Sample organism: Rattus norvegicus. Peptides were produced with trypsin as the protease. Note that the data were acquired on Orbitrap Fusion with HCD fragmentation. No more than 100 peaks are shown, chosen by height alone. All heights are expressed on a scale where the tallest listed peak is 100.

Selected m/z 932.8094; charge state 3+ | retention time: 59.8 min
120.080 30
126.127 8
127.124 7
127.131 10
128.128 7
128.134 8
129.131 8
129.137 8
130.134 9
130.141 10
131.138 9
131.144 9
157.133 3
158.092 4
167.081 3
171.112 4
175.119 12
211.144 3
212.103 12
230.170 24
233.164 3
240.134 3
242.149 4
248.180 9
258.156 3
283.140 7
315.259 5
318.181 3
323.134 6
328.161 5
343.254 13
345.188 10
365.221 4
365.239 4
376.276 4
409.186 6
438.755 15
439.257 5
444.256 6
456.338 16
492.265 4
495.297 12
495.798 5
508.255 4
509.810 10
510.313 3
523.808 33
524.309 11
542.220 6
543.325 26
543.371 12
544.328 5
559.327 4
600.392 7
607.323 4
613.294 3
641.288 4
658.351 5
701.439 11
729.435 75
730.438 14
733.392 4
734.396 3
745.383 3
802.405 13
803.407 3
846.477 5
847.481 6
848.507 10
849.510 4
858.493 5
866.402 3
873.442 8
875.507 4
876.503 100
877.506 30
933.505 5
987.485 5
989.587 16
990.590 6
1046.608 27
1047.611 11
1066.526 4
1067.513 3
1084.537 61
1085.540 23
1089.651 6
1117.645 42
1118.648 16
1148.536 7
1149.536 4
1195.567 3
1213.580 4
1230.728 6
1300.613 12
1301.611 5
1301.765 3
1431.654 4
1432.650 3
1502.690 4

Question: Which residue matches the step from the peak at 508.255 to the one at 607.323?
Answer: Difference 99.068, in line with valine (V) (residue mass 99.068).

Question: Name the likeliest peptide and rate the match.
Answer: [+229.1629]-LISGEFIGALAMSEPNAGSDVVSM[+15.9949]R
Match confidence: secure

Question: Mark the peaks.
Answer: 175.119: y1 | 409.186: y3 | 508.255: y4 | 607.323: y5 | 866.402: y8 | 1148.536: y11 | 343.254: b1 | 456.338: b2 | 543.371: b3 | 600.392: b4 | 729.435: b5 | 876.503: b6 | 989.587: b7 | 1046.608: b8 | 1117.645: b9 | 1230.728: b10 | 1301.765: b11 | 158.092: y1-NH3 | 258.156: y2-CH4SO | 345.188: y3-CH4SO | 444.256: y4-CH4SO | 543.325: y5-CH4SO | 658.351: y6-CH4SO | 745.383: y7-CH4SO | 802.405: y8-CH4SO | 873.442: y9-CH4SO | 987.485: y10-CH4SO | 1084.537: y11-CH4SO | 1213.580: y12-CH4SO | 1300.613: y13-CH4SO | 1431.654: y14-CH4SO | 1502.690: y15-CH4SO | 858.493: b6-H2O | 315.259: a1 | 701.439: a5 | 848.507: a6 | 1089.651: a9 | 171.112: internal IG | 212.103: internal PN | 242.149: internal IGA | 283.140: internal PNA | 318.181: internal FIG | 542.220: internal PNAGSD | 120.080: immonium F | 230.170: intact tag | 126.127: reporter ion | 127.124: reporter ion | 127.131: reporter ion | 128.128: reporter ion | 128.134: reporter ion | 129.131: reporter ion | 129.137: reporter ion | 130.134: reporter ion | 130.141: reporter ion | 131.138: reporter ion | 131.144: reporter ion | 544.328: y5-CH4SO isotope | 730.438: b5 isotope | 803.407: y8-CH4SO isotope | 849.510: a6 isotope | 877.506: b6 isotope | 990.590: b7 isotope | 1047.611: b8 isotope | 1085.540: y11-CH4SO isotope | 1118.648: b9 isotope | 1149.536: y11 isotope | 1301.611: y13-CH4SO isotope | 1432.650: y14-CH4SO isotope